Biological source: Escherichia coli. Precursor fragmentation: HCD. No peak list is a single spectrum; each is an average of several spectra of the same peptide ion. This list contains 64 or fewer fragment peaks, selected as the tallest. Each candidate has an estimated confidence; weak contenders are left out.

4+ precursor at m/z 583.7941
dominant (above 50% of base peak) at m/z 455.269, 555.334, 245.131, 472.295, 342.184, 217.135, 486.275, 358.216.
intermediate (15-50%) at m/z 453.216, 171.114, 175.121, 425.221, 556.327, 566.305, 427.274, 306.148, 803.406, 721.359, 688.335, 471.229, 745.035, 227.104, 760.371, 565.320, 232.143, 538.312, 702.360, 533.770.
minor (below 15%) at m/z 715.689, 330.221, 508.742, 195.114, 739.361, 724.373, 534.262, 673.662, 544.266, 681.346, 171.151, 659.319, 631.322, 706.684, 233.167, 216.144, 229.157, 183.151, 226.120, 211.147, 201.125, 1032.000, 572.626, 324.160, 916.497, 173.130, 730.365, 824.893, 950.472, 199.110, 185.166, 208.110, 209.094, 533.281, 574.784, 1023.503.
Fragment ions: b2+ = 171.114; y1+ = 175.121; y7+ = 803.406; y19+++ = 721.359; y18+++ = 688.335; y20+++ = 745.035; y6+ = 702.360; y5+ = 631.322; y18++ = 1032.000; y8+ = 916.497; y14++ = 824.893; y18-NH3++ = 1023.503
Shortlist: {"VAVTELAHIVDETLTANNLDR plus a potassium ion in place of a proton (+37.956 Da), site not determined": "fairly high"}